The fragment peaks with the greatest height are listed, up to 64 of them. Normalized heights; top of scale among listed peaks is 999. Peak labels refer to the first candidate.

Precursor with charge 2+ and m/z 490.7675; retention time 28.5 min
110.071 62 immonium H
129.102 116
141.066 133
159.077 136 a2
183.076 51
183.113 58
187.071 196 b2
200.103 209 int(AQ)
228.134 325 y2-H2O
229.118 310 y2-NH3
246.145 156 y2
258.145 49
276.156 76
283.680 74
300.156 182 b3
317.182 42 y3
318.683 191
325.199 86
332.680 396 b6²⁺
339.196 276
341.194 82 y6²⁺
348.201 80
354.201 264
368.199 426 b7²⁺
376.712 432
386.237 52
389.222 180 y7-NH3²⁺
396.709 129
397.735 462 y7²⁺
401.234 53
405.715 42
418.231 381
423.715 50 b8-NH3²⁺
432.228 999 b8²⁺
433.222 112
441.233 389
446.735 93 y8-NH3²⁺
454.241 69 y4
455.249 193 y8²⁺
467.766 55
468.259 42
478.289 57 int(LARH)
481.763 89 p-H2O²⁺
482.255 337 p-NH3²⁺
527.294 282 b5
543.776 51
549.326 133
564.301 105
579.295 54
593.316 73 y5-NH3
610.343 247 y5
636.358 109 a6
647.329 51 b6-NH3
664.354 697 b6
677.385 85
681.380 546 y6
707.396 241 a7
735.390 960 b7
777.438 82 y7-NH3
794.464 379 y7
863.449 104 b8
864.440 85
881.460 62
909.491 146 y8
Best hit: ADLARHAQV 0.99
Mods: none | Chemical formula: C41H69N15O13 | Monoisotopic mass: 979.5199 Da | Precursor error: +0.5 ppm | Share of listed intensity explained: 71% | Bonds covered: 8 of 8 | Organism: Homo sapiens | Measured neutral mass: 979.520 Da

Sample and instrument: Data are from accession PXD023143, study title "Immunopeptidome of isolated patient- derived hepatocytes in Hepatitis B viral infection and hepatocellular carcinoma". Sample origin: Homo sapiens. A protease was not used on the sample before the peptides were measured. Run on Orbitrap Fusion Lumos, fragmented with HCD.